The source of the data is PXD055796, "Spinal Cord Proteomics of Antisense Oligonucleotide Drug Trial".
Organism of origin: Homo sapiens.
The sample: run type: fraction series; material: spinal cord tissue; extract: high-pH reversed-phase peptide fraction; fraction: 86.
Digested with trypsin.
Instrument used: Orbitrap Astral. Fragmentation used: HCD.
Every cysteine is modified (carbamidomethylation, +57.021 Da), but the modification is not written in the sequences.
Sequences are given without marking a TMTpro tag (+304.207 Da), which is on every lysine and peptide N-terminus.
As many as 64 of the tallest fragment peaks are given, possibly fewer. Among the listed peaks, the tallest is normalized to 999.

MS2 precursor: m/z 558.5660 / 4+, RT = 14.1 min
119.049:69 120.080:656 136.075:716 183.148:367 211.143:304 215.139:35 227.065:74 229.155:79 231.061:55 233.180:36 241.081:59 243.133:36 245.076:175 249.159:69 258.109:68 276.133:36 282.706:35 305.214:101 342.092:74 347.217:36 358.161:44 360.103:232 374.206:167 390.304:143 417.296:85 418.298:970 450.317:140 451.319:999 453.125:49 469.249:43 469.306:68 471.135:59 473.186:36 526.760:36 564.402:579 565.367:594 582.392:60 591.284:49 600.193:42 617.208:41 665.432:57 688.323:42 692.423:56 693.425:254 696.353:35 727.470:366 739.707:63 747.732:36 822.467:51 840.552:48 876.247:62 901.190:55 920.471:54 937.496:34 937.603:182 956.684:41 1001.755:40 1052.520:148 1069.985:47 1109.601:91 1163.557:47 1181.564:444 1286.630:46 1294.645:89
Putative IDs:
1. LFQEDDEIPLYLK (99%)
Modified residues: only the fixed ones; Calculated monoisotopic mass: 2230.2382 Da; Share of listed intensity explained: 84%; Bonds covered: 12 of 12; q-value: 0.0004; Organism: Homo sapiens; Observed mass: 2230.235 Da
Assigned peaks:
119.049 69 unassigned
120.080 656 imm(F)
136.075 716 imm(Y)
183.148 367 internal-IP-CO
211.143 304 internal-IP
215.139 35 internal-EI-CO
227.065 74 internal-ED-H2O
229.155 79 unassigned
231.061 55 internal-DD
233.180 36 unassigned
241.081 59 unassigned
243.133 36 internal-EI
245.076 175 internal-ED
249.159 69 unassigned
258.109 68 internal-QE
276.133 36 internal-FQ
282.706 35 y2++
305.214 101 whole tag
342.092 74 internal-EDD-H2O
347.217 36 unassigned
358.161 44 internal-DEI
360.103 232 internal-EDD
374.206 167 internal-PLY
390.304 143 a1
417.296 85 unassigned
418.298 970 b1
450.317 140 unassigned
451.319 999 y1
453.125 49 unassigned
469.249 43 unassigned
469.306 68 y5++
471.135 59 unassigned
473.186 36 internal-DDEI
526.760 36 unassigned
564.402 579 y2
565.367 594 b2
582.392 60 unassigned
591.284 49 unassigned
600.193 42 unassigned
617.208 41 unassigned
665.432 57 a3
688.323 42 unassigned
692.423 56 unassigned
693.425 254 b3
696.353 35 unassigned
727.470 366 y3
739.707 63 unassigned
747.732 36 unassigned
822.467 51 b4
840.552 48 y4
876.247 62 unassigned
901.190 55 unassigned
920.471 54 b5-NH3
937.496 34 b5
937.603 182 y5
956.684 41 unassigned
1001.755 40 unassigned
1052.520 148 b6
1069.985 47 unassigned
1109.601 91 unassigned
1163.557 47 b7-H2O
1181.564 444 b7
1286.630 46 unassigned
1294.645 89 b8